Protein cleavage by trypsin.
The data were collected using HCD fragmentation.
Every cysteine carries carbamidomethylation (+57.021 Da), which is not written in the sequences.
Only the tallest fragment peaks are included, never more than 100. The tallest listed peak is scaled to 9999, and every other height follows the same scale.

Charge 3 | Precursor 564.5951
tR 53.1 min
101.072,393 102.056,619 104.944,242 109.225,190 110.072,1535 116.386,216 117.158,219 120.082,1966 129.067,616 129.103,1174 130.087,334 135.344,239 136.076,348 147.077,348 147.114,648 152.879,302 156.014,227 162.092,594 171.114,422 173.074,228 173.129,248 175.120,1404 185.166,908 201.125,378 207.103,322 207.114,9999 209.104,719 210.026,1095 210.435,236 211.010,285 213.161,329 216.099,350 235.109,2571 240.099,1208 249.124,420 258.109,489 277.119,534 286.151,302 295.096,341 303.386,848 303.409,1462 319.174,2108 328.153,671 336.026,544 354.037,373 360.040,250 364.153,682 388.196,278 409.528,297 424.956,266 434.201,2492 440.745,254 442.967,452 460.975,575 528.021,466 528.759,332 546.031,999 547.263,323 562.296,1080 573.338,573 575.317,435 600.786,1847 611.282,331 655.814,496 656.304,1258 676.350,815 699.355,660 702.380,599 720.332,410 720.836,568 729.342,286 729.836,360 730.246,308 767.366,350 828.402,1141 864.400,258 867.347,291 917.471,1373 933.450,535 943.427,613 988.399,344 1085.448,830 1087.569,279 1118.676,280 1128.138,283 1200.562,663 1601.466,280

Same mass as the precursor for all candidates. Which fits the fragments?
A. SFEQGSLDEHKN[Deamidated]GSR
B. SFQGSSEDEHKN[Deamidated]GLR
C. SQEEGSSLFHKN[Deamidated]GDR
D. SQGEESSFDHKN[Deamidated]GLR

Result: A, SFEQGSLDEHKN[Deamidated]GSR. Matched b and y ions stand at 13 for A, 3 for B, 2 for C and 2 for D.

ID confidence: 0.99
Ions assigned:
| m/z | ion |
|---|---|
| 101.07 | imm(Q) |
| 102.06 | imm(E) |
| 110.07 | imm(H) |
| 120.08 | imm(F) |
| 173.13 | internal-SL-CO |
| 175.12 | y_1 |
| 201.13 | internal-SL |
| 207.11 | a_2 |
| 235.11 | b_2 |
| 240.10 | internal-EQ-H2O |
| 249.12 | internal-FE-CO |
| 258.11 | internal-EQ |
| 277.12 | internal-FE |
| 319.17 | y_3 |
| 364.15 | b_3 |
| 434.20 | y_4 |
| 528.76 | y_9(2+) |
| 562.30 | y_5 |
| 600.79 | y_11(2+) |
| 655.81 | y_12-H2O(2+) |
| 656.30 | y_12-NH3(2+) |
| 699.36 | y_6 |
| 720.33 | y_13-H2O(2+) |
| 720.84 | y_13-H2O(2+)+i |
| 729.34 | y_13(2+) |
| 828.40 | y_7 |
| 943.43 | y_8 |
| 1200.56 | y_11 |